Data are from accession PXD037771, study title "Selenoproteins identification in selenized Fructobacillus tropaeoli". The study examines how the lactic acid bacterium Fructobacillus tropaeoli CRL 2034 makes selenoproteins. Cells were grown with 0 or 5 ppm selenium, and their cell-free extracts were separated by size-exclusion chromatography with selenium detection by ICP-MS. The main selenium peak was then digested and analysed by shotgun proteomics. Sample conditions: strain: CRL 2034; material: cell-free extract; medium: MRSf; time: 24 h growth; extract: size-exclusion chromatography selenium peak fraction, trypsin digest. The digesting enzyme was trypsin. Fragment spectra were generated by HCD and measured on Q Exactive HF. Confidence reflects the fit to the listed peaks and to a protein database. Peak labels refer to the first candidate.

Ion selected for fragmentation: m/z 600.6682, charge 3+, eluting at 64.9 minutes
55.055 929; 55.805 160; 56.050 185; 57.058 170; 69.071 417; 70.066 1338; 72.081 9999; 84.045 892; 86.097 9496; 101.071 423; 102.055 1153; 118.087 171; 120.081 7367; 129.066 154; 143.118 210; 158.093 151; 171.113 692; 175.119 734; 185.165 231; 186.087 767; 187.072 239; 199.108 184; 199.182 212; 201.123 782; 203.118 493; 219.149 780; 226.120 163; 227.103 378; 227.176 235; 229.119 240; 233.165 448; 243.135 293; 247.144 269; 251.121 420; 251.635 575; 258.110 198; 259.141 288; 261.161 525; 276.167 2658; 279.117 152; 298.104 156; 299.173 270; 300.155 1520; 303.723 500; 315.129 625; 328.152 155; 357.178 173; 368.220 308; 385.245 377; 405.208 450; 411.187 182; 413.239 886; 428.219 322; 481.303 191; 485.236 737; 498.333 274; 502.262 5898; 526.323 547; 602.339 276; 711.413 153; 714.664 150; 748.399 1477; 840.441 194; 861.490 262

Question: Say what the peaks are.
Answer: y1 at 175.119, y2 at 276.167, y3 at 405.208, y4 at 502.262, y4++ at 251.635, y6 at 748.399, y7 at 861.490, b2 at 171.113, b3 at 300.155, b4 at 413.239, b5 at 526.323, b8 at 840.441, y1-NH3 at 158.093, y2-NH3 at 259.141, y4-NH3 at 485.236, a2 at 143.118, a4 at 385.245, GQ internal at 186.087, GE internal at 187.072, PE-CO internal at 199.108, LL-CO internal at 199.182, EV-CO internal at 201.123, FV-CO internal at 219.149, PE internal at 227.103, LL internal at 227.176, EV internal at 229.119, IF-CO internal at 233.165, EL internal at 243.135, FV internal at 247.144, QE internal at 258.110, IF internal at 261.161, LGQ internal at 299.173, GQE internal at 315.129, PET internal at 328.152, QEV internal at 357.178, P immonium at 70.066, V immonium at 72.081, E-H2O immonium at 84.045, L/I immonium at 86.097, Q immonium at 101.071, E immonium at 102.055, F immonium at 120.081

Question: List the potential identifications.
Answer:
  LGELLGQEVIFVPETR (99%)

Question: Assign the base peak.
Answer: m/z 72.081, ion V immonium, the immonium ion of valine.